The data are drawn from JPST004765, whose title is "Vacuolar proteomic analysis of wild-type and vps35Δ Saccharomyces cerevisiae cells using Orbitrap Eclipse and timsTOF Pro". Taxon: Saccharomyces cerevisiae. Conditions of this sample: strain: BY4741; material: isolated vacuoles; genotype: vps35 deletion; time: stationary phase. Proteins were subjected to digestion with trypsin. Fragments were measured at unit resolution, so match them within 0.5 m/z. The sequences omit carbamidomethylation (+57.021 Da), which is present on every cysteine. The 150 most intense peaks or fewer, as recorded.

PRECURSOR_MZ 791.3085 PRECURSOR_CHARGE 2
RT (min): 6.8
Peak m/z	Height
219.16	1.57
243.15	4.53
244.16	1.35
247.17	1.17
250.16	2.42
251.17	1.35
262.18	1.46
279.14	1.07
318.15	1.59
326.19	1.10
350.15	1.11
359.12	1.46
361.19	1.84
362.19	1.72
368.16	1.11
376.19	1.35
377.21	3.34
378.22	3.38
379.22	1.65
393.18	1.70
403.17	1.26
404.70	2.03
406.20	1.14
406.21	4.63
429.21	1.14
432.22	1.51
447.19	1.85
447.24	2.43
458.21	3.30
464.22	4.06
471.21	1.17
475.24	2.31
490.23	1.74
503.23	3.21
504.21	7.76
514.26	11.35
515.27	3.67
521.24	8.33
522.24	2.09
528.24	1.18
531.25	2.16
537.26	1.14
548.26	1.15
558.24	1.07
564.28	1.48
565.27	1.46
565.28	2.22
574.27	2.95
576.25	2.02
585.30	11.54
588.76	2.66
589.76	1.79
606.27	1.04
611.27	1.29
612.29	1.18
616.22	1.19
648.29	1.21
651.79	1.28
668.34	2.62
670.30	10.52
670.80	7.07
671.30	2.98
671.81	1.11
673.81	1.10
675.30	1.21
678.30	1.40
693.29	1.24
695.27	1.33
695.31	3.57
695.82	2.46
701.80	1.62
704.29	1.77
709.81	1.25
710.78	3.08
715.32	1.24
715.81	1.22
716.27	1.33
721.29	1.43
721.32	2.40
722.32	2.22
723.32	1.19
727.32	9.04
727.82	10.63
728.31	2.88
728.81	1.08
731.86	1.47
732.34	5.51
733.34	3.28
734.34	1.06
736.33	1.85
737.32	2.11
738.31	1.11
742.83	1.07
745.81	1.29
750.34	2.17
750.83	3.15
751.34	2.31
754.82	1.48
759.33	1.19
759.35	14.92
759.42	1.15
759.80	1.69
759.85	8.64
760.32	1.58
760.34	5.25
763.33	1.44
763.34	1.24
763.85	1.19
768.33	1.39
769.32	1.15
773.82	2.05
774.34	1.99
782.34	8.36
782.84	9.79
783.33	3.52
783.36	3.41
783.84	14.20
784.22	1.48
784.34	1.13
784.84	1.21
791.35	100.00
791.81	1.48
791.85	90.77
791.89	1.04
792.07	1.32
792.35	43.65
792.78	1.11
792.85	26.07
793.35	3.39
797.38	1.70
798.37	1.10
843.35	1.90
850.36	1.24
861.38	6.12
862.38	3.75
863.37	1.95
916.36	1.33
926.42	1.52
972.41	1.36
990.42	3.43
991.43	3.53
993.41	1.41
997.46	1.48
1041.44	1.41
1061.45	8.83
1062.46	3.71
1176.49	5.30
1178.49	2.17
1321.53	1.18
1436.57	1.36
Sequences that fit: {"GANYDAEEM(+15.99)AHDDK": "99%"}
Precursor error: -1.6 ppm | Share of listed intensity explained: 24% | Bonds covered: 11 of 13 | Taxon: Saccharomyces cerevisiae | Measured neutral mass: 1580.602 Da | Order not shown by the fragments: G1-A2, D13-K14
Marked peaks: b3 243.15, y2 262.18, y3 377.21, a4 378.22, b4 406.21, b5-H2O 503.23, b5-NH3 504.21, y4 514.26, y4 M+1 515.27, b5 521.24, b5 M+1 522.24, y9++ 531.25, a6 564.28, b6-H2O 574.27, y5 585.30, y10++ 588.76, y11++ 670.30, b7-NH3 704.29, y6-NH3 715.32, b7 721.32, y12++ 727.32, y6 732.34, y6 M+1 733.34, prec-H2O++ 782.34, y7-H2O 843.35, b8 850.36, y7 861.38, y7 M+1 862.38, y8-H2O 972.41, y8 990.42, b9 997.46, y9 1061.45, y9 M+1 1062.46, y10 1176.49, y11-H2O 1321.53, y12-NH3 1436.57